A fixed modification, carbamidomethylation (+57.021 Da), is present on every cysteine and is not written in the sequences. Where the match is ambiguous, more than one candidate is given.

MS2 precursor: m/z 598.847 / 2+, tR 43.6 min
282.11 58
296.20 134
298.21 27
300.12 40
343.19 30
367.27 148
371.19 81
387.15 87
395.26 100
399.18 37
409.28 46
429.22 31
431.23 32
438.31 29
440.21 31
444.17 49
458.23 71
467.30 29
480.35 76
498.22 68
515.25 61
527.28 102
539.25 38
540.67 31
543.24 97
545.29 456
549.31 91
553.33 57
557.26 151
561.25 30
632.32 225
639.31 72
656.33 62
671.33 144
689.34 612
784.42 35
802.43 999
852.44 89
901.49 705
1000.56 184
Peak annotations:
545.29,y5
632.32,y6
689.34,y7
802.43,y8
901.49,y9
1000.56,y10
549.31,y11++
296.20,b3
395.26,b4
343.19,y3-H2O
527.28,y5-H2O
671.33,y7-H2O
784.42,y8-H2O
367.27,a4
282.11,int(PSD-H2O)
300.12,int(PSD)
387.15,int(SPSD)
409.28,int(PVVL)
553.33,int(PVVLGS)
Best match: VPVVLGSPSDVK - very strong, 99%
Modified residues: none
Formula: C54H93N13O17
Calculated monoisotopic mass: 1195.6812 Da
Measured neutral mass: 1195.679 Da

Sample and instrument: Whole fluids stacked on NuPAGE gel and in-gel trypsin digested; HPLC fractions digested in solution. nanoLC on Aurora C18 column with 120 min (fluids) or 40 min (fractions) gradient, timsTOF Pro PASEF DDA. The proteins had been digested by trypsin. The instrument was timsTOF Pro.